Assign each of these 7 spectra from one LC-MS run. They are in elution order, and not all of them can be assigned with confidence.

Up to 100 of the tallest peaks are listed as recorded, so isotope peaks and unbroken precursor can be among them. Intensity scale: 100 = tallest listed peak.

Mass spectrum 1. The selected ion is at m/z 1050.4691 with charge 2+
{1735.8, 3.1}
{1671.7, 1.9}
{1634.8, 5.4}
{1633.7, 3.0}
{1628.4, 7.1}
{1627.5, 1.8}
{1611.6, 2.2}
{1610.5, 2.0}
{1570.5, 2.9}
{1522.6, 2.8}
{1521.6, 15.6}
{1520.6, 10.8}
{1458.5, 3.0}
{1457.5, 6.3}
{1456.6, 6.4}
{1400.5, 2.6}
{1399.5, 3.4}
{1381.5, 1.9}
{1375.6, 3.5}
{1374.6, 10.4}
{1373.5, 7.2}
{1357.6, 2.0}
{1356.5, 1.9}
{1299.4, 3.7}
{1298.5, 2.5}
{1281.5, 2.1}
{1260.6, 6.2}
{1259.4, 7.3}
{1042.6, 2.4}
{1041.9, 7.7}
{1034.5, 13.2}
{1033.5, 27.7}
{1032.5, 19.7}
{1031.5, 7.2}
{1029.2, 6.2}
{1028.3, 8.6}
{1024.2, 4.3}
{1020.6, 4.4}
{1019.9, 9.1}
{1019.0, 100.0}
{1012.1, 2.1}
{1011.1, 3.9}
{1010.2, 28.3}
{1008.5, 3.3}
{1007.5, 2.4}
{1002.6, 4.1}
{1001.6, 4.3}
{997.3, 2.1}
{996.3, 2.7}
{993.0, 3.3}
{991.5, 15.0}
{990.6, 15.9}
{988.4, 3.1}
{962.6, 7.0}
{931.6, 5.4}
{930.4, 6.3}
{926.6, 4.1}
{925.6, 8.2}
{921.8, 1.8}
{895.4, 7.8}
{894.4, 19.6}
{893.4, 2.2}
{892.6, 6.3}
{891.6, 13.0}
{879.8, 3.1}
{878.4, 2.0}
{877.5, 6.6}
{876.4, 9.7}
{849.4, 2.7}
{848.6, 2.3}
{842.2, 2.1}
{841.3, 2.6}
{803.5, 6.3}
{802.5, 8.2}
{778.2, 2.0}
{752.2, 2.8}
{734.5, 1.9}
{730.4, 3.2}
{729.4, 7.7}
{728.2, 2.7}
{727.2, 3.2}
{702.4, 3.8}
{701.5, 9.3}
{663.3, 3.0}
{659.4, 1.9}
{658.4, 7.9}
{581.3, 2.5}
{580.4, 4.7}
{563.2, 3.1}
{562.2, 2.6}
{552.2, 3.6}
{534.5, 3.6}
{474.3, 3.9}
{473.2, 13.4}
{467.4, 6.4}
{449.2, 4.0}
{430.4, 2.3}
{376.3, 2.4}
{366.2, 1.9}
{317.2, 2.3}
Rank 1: C[Nethylmaleimide]HTIM[Oxidation]NC[Nethylmaleimide]TQTC[Nethylmaleimide]PK[TMT6plex], probability 90%
Annotated peaks: 473.2 y2; 1520.6 y9; 701.5 y3; 802.5 y4; 1259.4 y7; 1031.5 y6; 1373.5 y8; 930.4 y5; 1260.6 y7+i; 580.4 b4; 449.2 b3-H2O; 474.3 y2+i; 702.4 y3+i; 552.2 a4; 1399.5 b10; 727.2 b5; 1633.7 y10; 1400.5 b10+i; 841.3 b6; 562.2 b4-H2O; 1298.5 b9; 376.3 y1; 1611.6 b11-NH3+i; 1281.5 b9-NH3; 1357.6 y8-NH3+i; 1610.5 b11-NH3; 1381.5 b10-H2O; 1356.5 y8-NH3; 1627.5 b11

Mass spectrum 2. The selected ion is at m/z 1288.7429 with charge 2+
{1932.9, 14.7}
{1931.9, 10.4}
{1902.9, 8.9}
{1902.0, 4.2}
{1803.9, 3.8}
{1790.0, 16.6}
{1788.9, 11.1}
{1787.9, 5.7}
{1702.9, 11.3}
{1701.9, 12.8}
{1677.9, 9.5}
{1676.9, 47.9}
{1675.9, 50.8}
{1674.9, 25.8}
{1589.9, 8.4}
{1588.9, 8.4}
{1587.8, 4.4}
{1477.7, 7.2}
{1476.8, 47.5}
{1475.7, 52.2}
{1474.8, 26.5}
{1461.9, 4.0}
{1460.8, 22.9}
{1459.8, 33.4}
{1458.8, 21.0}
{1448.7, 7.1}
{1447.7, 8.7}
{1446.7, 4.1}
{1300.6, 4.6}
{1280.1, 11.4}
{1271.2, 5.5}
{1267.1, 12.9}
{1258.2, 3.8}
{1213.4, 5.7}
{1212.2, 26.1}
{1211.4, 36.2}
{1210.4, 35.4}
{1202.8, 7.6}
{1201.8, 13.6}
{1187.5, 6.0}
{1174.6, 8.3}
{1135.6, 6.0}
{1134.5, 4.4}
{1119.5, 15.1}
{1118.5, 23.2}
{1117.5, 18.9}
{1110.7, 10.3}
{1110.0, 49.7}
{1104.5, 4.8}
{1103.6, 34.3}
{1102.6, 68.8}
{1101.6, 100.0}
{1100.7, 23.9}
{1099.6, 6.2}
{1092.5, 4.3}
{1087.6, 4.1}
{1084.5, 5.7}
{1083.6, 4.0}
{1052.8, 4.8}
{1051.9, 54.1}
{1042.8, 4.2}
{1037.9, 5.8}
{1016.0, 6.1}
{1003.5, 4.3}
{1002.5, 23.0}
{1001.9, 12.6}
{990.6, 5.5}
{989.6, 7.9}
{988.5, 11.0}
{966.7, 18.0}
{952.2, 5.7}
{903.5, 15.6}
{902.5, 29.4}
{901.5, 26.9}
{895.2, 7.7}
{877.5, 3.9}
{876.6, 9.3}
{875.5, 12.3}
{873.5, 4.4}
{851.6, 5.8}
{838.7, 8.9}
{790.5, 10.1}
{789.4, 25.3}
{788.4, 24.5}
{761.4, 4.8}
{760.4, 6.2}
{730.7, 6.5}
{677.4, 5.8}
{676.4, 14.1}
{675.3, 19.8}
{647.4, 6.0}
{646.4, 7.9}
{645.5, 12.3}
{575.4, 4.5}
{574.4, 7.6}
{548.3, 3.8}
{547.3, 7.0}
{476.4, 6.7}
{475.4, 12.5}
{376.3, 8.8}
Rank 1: [TMT6plex]-EGMQLISEK[TMT6plex]PETEAVVK[TMT6plex] via the M+1 peak, probability 95%
Annotated peaks: 1101.6 y8; 1102.6 y8+i; 901.5 b6; 1474.8 b9; 1674.9 y11; 788.4 b5; 1458.8 y9; 675.3 b4; 1117.5 b8; 475.4 y2; 645.5 y4; 875.5 y6; 988.5 b7; 1902.9 a13; 376.3 y1; 989.6 b7+i; 574.4 y3; 547.3 b3; 1099.6 b8-H2O; 760.4 a5; 1787.9 y12; 1084.5 y8-NH3; 1587.8 y10; 873.5 a6; 1446.7 a9; 1083.6 y8-H2O

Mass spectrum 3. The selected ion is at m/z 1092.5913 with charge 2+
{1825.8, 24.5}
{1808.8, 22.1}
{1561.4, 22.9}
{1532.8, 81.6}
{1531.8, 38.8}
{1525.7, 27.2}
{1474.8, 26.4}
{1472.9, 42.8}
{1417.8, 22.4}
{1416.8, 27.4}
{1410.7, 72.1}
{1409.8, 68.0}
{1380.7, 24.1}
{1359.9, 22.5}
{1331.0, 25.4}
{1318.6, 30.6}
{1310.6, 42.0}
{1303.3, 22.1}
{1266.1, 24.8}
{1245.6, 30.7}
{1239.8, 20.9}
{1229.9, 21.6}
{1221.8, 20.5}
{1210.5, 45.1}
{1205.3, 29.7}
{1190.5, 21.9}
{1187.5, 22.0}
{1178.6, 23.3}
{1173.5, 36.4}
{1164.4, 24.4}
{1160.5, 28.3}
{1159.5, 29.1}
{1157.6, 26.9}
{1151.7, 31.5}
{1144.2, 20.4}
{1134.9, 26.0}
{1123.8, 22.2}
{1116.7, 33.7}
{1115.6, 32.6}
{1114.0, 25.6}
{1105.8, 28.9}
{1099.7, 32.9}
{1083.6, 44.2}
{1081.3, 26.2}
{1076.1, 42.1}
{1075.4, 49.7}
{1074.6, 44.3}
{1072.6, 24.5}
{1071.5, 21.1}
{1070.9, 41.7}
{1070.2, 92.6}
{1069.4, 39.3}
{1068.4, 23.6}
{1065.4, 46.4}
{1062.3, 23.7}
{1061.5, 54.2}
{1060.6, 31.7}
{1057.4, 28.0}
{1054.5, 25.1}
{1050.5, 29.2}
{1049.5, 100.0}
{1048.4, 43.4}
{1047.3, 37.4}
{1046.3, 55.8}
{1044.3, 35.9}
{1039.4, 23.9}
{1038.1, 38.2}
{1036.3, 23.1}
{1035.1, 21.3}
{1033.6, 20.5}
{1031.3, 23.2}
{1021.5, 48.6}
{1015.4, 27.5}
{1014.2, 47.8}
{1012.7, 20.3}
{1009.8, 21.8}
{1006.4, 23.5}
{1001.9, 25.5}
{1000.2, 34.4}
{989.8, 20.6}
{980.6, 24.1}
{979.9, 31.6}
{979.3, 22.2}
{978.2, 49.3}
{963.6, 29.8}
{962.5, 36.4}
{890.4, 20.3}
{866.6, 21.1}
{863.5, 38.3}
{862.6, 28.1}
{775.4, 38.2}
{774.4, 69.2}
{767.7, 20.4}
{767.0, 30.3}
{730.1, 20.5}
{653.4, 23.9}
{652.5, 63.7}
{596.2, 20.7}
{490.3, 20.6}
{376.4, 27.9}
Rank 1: [TMT6plex]-EHYDSLTELVDYLK[TMT6plex] via the M+1 peak, probability 65%
Annotated peaks: 1410.7 y10+i; 774.4 b4; 1409.8 y10; 652.5 y3; 1531.8 b11; 775.4 b4+i; 376.4 y1; 1416.8 b10; 653.4 y3+i; 1417.8 b10+i; 866.6 y5

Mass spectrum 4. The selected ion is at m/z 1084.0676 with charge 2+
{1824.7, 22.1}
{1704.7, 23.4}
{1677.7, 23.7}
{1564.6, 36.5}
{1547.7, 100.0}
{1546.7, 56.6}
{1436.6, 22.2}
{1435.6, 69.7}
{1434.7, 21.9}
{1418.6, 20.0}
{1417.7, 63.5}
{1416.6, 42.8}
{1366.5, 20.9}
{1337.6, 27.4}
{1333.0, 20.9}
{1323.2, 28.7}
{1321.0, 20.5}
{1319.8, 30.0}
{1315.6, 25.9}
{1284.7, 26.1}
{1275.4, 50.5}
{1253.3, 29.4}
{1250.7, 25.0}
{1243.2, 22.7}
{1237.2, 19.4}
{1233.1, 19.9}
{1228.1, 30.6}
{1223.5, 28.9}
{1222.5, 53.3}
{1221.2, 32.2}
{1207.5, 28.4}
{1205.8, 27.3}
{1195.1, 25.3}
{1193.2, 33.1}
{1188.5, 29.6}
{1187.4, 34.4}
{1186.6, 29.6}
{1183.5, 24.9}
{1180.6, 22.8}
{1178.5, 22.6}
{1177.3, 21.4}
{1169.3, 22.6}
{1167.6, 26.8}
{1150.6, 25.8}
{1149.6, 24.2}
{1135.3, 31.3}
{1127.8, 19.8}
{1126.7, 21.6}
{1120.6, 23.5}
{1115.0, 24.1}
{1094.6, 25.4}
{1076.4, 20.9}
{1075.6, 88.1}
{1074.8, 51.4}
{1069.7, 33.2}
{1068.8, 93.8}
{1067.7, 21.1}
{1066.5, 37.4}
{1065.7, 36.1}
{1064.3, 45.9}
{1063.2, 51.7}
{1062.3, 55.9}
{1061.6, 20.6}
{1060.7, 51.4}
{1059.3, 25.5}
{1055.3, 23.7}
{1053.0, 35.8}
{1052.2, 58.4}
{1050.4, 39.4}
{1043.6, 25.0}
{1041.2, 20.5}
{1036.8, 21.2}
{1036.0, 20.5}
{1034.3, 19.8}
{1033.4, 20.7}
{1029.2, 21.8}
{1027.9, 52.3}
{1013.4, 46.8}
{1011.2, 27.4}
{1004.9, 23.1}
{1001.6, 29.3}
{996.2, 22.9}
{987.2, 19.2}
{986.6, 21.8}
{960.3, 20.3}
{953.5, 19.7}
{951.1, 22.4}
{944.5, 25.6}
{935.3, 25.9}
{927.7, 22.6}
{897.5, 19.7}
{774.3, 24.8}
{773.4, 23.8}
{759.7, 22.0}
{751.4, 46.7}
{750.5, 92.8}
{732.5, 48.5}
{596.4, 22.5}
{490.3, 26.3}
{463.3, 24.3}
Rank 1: [TMT6plex]-LFLEC[Nethylmaleimide]LN[Deamidated]NDTGESK[TMT6plex], probability 30% or [TMT6plex]-LFLEC[Nethylmaleimide]LNN[Deamidated]DTGESK[TMT6plex], probability 10%
Annotated peaks (top candidate): 750.5 y5; 1435.6 y10; 1417.7 b9; 1074.8 prec-H2O^2; 732.5 b4; 751.4 y5+i; 1564.6 y11; 1207.5 y9; 490.3 b2; 1284.7 b8-H2O; 1094.6 y8; 463.3 y2; 1677.7 y12; 1704.7 b12; 1436.6 y10+i; 1824.7 y13; 960.3 b5; 1418.6 b9+i

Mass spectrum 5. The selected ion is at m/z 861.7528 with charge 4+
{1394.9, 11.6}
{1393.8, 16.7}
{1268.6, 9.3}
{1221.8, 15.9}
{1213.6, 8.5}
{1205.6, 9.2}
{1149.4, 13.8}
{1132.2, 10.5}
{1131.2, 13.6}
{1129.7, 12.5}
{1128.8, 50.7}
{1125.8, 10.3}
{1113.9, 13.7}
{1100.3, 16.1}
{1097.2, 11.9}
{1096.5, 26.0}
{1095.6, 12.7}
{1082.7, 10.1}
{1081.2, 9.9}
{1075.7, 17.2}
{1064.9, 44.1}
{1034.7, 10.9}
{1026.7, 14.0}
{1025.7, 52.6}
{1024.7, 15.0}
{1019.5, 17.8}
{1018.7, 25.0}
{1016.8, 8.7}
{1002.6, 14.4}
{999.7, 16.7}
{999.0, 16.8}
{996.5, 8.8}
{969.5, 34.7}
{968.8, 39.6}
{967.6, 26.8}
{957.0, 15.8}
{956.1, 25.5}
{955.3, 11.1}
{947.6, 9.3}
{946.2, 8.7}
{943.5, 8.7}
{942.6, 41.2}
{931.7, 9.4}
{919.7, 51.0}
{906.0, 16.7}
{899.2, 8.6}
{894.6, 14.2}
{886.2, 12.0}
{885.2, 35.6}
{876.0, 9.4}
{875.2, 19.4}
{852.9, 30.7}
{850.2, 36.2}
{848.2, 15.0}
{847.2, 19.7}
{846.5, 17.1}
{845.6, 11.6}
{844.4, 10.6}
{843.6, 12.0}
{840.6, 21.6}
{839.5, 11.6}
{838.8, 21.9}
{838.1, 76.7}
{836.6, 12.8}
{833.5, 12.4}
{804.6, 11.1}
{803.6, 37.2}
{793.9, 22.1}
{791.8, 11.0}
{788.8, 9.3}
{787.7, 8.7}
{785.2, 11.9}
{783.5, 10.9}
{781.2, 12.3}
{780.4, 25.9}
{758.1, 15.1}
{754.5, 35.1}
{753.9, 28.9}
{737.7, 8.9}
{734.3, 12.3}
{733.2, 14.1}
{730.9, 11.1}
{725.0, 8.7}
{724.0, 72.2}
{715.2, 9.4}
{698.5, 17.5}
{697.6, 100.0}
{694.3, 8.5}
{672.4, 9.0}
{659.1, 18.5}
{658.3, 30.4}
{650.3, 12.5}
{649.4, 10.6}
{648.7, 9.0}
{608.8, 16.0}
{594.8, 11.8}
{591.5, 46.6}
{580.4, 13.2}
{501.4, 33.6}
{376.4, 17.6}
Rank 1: [TMT6plex]-LK[TMT6plex]GEDNTVMIDYVLPDFSTIK[TMT6plex]K[TMT6plex] via the M+1 peak, probability 99%
Annotated peaks: 697.6 y8^2; 838.1 b11^2; 724.0 b9^2; 1025.7 b14^2; 919.7 b12^2; 591.5 y6^2; 1064.9 y14^2; 942.6 y12^2; 968.8 b13^2; 803.6 y10^2; 885.2 y11^2; 501.4 b5^2; 658.3 b8^2; 780.4 b10^2; 376.4 y1; 846.5 y3; 1393.8 y8; 608.8 b7^2; 1221.8 y17^2; 1394.9 y8+i; 1034.7 y5; 947.6 y4; 672.4 a2

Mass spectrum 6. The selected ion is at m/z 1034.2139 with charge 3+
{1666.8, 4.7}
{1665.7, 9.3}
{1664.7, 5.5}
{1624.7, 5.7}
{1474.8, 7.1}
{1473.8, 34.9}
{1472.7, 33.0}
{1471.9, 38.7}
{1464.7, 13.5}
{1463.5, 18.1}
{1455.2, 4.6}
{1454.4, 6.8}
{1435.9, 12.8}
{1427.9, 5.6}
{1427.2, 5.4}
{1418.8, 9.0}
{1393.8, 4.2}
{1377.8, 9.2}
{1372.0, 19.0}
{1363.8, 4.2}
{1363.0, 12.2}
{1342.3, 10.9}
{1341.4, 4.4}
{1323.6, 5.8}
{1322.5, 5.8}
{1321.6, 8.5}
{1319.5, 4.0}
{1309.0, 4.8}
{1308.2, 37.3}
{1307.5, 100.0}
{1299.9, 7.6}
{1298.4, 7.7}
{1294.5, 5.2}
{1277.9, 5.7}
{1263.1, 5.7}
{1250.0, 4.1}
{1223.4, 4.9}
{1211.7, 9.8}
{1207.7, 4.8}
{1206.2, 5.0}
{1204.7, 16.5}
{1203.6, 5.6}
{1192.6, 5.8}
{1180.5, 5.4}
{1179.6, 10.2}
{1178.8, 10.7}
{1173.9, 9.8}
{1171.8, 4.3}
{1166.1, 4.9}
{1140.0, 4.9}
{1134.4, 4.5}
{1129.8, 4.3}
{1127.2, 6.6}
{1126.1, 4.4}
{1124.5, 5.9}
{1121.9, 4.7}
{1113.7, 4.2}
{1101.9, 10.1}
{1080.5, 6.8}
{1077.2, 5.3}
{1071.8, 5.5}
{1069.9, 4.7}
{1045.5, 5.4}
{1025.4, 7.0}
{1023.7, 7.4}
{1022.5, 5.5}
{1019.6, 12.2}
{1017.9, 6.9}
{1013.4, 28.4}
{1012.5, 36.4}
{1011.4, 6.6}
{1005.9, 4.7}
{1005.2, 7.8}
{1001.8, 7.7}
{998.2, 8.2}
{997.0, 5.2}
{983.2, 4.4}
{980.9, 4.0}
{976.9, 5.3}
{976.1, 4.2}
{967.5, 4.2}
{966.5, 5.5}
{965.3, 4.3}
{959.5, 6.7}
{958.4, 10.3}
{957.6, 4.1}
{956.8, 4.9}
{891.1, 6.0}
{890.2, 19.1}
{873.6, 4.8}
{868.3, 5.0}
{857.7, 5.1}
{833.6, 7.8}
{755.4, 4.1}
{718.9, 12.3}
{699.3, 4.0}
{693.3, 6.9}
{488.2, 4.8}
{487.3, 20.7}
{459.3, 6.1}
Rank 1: [TMT6plex]-QEPGLGFSFELTEQQK[TMT6plex]EFQATAR via the M+1 peak, probability 40% or [TMT6plex]-QEPGLGFSFELTEQQ[Deamidated]K[TMT6plex]EFQATAR, probability 35% or [TMT6plex]-QEPGLGFSFELTEQ[Deamidated]QK[TMT6plex]EFQATAR, probability 10%
Annotated peaks (top candidate): 1307.5 y9 or y21^2; 487.3 b2; 890.2 y13^2; 1372.0 y22^2; 1463.5 b22^2; 1435.9 y10; 1363.0 y22-H2O^2 or y22-NH3^2; 958.4 b7; 1173.9 y18^2; 1665.7 y12; 1418.8 b21-H2O^2 or y10-NH3; 1321.6 b10; 693.3 y6; 959.5 b7+i; 1192.6 b9; 1322.5 b10+i; 1664.7 b13; 1045.5 b8; 488.2 b2+i; 1666.8 y12+i

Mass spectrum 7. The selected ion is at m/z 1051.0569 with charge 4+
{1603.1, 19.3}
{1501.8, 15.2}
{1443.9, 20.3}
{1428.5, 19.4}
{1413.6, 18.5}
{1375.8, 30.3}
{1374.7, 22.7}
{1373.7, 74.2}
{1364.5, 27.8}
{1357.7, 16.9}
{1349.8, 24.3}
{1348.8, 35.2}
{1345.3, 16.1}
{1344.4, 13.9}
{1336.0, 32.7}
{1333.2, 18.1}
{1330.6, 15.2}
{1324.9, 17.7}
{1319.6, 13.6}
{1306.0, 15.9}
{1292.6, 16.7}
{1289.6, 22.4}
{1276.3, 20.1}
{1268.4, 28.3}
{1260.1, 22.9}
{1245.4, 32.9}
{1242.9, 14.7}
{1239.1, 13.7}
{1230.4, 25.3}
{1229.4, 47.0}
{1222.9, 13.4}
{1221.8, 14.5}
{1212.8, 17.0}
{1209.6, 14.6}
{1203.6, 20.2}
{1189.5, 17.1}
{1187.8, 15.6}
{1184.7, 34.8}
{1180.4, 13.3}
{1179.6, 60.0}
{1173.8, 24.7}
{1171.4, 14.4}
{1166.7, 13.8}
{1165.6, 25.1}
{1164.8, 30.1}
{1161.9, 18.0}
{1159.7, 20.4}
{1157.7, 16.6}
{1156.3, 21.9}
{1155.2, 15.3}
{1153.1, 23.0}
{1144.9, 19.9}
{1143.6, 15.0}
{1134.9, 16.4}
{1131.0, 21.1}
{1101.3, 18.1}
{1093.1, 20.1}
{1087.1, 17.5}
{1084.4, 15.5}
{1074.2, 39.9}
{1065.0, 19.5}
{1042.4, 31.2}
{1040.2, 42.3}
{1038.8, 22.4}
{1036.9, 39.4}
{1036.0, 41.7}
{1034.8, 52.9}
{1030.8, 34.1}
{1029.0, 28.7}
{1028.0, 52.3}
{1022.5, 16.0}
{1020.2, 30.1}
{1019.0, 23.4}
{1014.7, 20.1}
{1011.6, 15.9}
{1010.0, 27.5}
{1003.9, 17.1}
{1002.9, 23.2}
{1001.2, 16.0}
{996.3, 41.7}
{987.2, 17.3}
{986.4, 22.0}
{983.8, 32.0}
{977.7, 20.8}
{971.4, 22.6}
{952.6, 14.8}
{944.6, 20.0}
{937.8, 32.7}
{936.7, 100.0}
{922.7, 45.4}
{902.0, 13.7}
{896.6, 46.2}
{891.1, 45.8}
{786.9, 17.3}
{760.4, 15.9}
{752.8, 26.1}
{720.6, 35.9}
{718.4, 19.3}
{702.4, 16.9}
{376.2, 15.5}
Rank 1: [TMT6plex]-FILDGWHEM[Oxidation]EPEN[Deamidated]PLFQPSPSMNNLVAQK[TMT6plex]K[TMT6plex], probability 35% or [TMT6plex]-FILDGWHEM[Oxidation]EPENPLFQPSPSMNN[Deamidated]LVAQK[TMT6plex]K[TMT6plex], probability 15% or [TMT6plex]-FILDGWHEM[Oxidation]EPENPLFQPSPSMNNLVAQK[TMT6plex]K[TMT6plex] via the M+1 peak, probability 15%
Annotated peaks (top candidate): 936.7 y13^2; 1179.6 y17^2; 1028.0 b15^2; 1074.2 y15^2; 971.4 b14^2; 1131.0 y16^2; 1014.7 y5-NH3; 1144.9 y6; 718.4 b4; 1306.0 b20^2; 376.2 y1; 1209.6 b8-H2O

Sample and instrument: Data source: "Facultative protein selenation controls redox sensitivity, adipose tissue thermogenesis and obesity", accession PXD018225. Sampled organism(s): Mus musculus. The digestion used trypsin. The spectra come from LTQ Orbitrap Velos, and fragmentation was by CID. Low-resolution MS/MS; allow 0.5 m/z on fragment masses.